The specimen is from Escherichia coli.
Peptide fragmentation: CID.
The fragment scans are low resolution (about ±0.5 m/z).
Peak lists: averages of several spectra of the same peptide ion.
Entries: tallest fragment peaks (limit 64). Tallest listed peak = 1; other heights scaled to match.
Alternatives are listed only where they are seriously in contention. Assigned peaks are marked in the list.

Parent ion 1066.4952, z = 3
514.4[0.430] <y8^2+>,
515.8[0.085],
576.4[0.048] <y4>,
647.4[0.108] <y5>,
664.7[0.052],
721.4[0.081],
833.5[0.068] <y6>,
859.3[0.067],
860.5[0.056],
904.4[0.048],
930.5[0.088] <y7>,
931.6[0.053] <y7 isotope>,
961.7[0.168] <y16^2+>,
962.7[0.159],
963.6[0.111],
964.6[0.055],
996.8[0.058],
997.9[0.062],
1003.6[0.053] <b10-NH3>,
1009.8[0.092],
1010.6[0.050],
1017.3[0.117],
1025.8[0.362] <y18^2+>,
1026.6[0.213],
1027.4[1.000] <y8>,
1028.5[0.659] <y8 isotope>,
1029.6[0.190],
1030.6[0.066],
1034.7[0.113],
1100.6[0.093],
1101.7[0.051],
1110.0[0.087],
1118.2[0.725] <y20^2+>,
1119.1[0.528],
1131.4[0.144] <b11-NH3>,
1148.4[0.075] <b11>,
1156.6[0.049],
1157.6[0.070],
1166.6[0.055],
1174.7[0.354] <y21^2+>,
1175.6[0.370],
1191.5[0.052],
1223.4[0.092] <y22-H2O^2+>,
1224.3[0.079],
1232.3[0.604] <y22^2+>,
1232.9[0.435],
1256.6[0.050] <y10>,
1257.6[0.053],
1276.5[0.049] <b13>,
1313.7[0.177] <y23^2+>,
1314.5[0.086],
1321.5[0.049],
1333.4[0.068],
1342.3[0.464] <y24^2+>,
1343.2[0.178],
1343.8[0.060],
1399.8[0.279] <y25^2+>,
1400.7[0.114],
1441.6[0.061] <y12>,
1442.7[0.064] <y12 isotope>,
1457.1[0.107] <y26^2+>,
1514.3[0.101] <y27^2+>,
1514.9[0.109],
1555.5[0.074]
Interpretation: VANDDGYDLGQGAGFYLNATQPPWATHYR 0.99
Modified residues: none; Elemental formula: C144H201N39O45; Calculated monoisotopic mass: 3196.4639 Da; Matched intensity: 60%; Order not fixed by the main ion series: V1-A2, G10-Q11, G12-A13, G14-L17, N18-A19, T20-Q21, T26-R29